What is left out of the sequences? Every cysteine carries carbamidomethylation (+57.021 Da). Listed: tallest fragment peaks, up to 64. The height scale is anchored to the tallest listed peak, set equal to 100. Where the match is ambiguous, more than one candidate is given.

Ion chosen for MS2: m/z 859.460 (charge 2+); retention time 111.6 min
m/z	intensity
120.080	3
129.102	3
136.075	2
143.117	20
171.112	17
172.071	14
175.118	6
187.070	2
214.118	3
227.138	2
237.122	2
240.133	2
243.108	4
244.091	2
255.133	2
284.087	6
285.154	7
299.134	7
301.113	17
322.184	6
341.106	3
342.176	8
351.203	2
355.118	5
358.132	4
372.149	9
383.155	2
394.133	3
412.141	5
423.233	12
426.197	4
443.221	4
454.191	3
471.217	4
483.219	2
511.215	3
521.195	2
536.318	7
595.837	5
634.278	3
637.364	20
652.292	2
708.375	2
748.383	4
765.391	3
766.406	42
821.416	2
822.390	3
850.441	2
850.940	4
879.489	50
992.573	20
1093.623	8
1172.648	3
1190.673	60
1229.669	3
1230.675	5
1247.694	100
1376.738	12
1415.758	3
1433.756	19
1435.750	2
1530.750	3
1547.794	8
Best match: AVNGEGPTLIETLTFR - near certain, 99%
Chemical formula: C76H124N20O25
Calculated monoisotopic mass: 1716.9046 Da
Matched intensity: 85%
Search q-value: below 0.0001
Neutral mass: 1716.905 Da
Fragment matches: 120.080 [immonium F] | 143.117 [a2] | 171.112 [b2] | 172.071 [int(NG)] | 175.118 [y1] | 187.070 [int(GE)] | 214.118 [int(VN)] | 244.091 [int(GEG)] | 285.154 [b3] | 301.113 [int(NGE)] | 322.184 [y2] | 342.176 [b4] | 358.132 [int(NGEG)] | 423.233 [y3] | 443.221 [a5] | 454.191 [b5-NH3] | 471.217 [b5] | 511.215 [b6-NH3] | 536.318 [y4] | 595.837 [y10^2] | 637.364 [y5] | 708.375 [y13-H2O^2] | 765.391 [y14-H2O^2] | 766.406 [y6] | 821.416 [b9-H2O] | 822.390 [b9-NH3] | 850.940 [p-NH3^2] | 879.489 [y7] | 992.573 [y8] | 1093.623 [y9] | 1190.673 [y10] | 1230.675 [y11-NH3] | 1247.694 [y11] | 1376.738 [y12] | 1415.758 [y13-H2O] | 1433.756 [y13] | 1547.794 [y14]

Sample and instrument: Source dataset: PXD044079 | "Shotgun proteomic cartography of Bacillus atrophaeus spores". Sampled organism(s): Bacillus atrophaeus ATCC 9372. The sample: strain: ATCC 9372; material: spores; extract: SDS-PAGE single band, trypsin digest. Proteins were digested with trypsin. Measurements were performed with Q Exactive HF as the instrument.